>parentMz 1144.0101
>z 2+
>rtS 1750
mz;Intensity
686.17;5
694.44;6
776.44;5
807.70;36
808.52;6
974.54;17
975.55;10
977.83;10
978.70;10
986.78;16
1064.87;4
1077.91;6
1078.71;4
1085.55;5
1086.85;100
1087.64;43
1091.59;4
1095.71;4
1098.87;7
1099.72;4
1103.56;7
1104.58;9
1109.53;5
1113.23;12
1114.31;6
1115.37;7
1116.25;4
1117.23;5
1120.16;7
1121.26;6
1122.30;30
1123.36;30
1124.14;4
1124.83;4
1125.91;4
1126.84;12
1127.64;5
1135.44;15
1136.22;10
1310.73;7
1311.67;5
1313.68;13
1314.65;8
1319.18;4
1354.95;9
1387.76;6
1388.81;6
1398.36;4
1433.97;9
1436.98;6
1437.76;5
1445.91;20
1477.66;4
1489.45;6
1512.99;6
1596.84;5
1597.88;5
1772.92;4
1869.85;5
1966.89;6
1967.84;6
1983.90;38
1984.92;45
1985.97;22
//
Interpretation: DAEQTEPEQREPTPYPDER
Est. probability: 90%
Modified residues: none
Elemental formula: C95H143N27O39
Monoisotopic mass: 2286.0036 Da
Bond coverage: 8 of 18
From protein: Microtubule-associated protein 1A (Map1a, Q9QYR6)
Protein positions: 1916-1934
Measured neutral mass: 2286.006 Da
Residues whose order the peaks leave open: A2-E3, Q4-E6, P7-E8, Q9-R10, P12-T13, P14-D17, E18-R19
Peak assignments:
| m/z | ion |
|---|---|
| 776.44 | y6 |
| 974.54 | y8 |
| 1103.56 | y9 |
| 1387.76 | y11 |
| 694.44 | y11++ |
| 807.70 | y13++ |
| 986.78 | y16++ |
| 1086.85 | y18++ |
| 1313.68 | b11 |
| 1983.90 | b17 |
| 1085.55 | y9-H2O |
| 1596.84 | y13-NH3 |
| 1966.89 | b17-NH3 |
| 975.55 | y8 isotope |
| 1314.65 | b11 isotope |
| 1597.88 | y13-NH3 isotope |
| 1967.84 | b17-NH3 isotope |
| 1984.92 | b17 isotope |

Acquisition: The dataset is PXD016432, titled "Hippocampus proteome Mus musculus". The sample material stems from Mus musculus. Digestion of the proteins employed trypsin. These are CID spectra acquired on Orbitrap Fusion ETD. The fragment scans are low resolution (about ±0.5 m/z).